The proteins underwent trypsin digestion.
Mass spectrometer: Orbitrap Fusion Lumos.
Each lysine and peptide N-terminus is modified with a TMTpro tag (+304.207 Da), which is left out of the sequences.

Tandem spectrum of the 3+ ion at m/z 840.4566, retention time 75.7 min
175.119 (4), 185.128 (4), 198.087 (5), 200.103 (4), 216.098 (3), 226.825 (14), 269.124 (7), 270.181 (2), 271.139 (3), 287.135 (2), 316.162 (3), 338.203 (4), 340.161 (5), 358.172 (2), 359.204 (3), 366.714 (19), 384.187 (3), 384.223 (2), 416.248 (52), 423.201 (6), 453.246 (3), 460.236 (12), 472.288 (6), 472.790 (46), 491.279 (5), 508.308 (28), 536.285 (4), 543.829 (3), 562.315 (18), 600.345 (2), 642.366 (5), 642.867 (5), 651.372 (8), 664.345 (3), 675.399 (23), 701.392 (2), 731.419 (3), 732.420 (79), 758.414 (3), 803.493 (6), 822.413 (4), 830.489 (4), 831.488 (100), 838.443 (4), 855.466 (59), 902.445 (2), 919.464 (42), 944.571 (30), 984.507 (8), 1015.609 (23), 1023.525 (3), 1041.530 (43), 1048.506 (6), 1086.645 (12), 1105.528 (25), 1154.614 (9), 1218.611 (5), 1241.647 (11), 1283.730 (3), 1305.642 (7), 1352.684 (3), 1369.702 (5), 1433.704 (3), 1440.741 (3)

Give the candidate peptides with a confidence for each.
GEAIGVIAAQSIGEPGTQLTM[+15.9949]R 99%

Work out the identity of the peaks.
b6 (831.488), b5 (732.420), y8-CH4SO (855.466), y10-CH4SO (1041.530), y8 (919.464), b7 (944.571), y10 (1105.528), b4 (675.399), b8 (1015.609), b3 (562.315), y8²⁺ (460.236), b9 (1086.645), y12-CH4SO (1241.647), y11-CH4SO (1154.614), y9-CH4SO (984.507), internal AQS-H2O (269.124), y12 (1305.642), a6 (803.493), y9 (1048.506), y4-CH4SO (472.288), y3 (423.201), internal QS-H2O (198.087), b2 (491.279), y11 (1218.611), y13-CH4SO (1369.702), y4 (536.285), internal AQ (200.103), y1 (175.119), y7 (822.413), internal AI (185.128), b11-H2O (1283.730), internal AAQ (271.139), y5 (664.345), y3-CH4SO (359.204), y7-CH4SO (758.414), internal PGTQ (384.187), y14-CH4SO (1440.741), internal QS (216.098), y13 (1433.704), internal AAQS (358.172), internal AQS (287.135), y8-NH3 (902.445), y5-CH4SO (600.345), internal IAAQ (384.223), y6-CH4SO (701.392), internal IGV (270.181)

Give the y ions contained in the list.
y1, y3, y4, y5, y7, y8, y9, y10, y11, y12 and y13.

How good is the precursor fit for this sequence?
With a calculated m/z of 840.4535, the error comes to +3.7 ppm.